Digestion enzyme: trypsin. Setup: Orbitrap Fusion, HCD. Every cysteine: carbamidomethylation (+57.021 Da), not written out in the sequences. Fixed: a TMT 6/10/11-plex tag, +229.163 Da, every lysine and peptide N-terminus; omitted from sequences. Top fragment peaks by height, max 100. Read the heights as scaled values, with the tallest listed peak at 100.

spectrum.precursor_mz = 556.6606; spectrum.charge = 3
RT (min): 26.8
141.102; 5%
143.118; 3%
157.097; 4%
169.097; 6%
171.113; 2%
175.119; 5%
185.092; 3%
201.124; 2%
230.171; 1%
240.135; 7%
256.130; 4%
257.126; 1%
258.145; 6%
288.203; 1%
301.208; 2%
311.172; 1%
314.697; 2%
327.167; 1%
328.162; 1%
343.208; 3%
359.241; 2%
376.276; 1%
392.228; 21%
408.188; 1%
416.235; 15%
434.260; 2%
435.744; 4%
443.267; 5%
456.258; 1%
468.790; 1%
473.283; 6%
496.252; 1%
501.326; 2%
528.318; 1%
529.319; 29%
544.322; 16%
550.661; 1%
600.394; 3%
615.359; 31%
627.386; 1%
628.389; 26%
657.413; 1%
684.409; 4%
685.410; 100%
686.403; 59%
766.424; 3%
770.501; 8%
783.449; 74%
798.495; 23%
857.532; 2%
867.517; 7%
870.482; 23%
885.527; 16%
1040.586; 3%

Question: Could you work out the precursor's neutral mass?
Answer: It comes to 1666.960 Da, via (m/z − 1.00728) × 3.

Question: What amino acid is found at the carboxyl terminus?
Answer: R = arginine.

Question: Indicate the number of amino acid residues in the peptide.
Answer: Peptide length = 15 residues.

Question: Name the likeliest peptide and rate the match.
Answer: ADLVGISPAAANALR
Estimated probability: 0.99

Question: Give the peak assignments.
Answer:
- y1, 175.119
- y2, 288.203
- y3, 359.241
- y4, 473.283
- y5, 544.322
- y6, 615.359
- y7, 686.403
- y8, 783.449
- y8^2+, 392.228
- y9, 870.482
- y9^2+, 435.744
- y11, 1040.586
- b1, 301.208
- b2, 416.235
- b3, 529.319
- b4, 628.389
- b5, 685.410
- b6, 798.495
- b7, 885.527
- y4-17, 456.258
- y8-17, 766.424
- b7-18, 867.517
- a3, 501.326
- a4, 600.394
- a5, 657.413
- a6, 770.501
- a7, 857.532
- p-18^3+, 550.661
- int(PA-28), 141.102
- int(GI-28), 143.118
- int(VG), 157.097
- int(PA), 169.097
- int(GI), 171.113
- int(SP), 185.092
- int(IS), 201.124
- int(PAA), 240.135
- int(SPA), 256.130
- int(AAN), 257.126
- int(GIS), 258.145
- int(PAAA), 311.172
- int(SPAA), 327.167
- int(AAAN), 328.162
- int(PAAANA), 496.252
- intact tag, 230.171

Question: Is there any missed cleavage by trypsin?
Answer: No missed cleavages.